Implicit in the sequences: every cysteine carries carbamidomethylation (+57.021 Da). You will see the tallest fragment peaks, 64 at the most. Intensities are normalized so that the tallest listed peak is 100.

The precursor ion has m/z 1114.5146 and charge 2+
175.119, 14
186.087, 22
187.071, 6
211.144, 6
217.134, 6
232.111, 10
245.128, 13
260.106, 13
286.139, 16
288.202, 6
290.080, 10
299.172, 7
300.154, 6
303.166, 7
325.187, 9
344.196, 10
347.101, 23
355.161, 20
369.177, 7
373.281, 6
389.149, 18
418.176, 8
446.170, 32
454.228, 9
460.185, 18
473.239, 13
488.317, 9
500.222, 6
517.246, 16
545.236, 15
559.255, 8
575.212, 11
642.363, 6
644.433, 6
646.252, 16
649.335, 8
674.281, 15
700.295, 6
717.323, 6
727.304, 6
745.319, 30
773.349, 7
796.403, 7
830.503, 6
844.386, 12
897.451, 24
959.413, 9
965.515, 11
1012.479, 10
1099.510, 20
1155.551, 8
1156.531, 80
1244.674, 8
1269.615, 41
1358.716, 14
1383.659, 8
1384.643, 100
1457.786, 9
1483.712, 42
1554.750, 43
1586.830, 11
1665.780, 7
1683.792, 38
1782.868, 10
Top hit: unassigned
Observed mass: 2227.015 Da

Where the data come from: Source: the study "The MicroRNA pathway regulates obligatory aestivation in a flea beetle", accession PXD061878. Organism of origin: Psylliodes chrysocephalus. Experimental condition: material: whole body, adult females (pool of 4). For digestion, trypsin was used. Instrument: Q Exactive; fragmentation: HCD.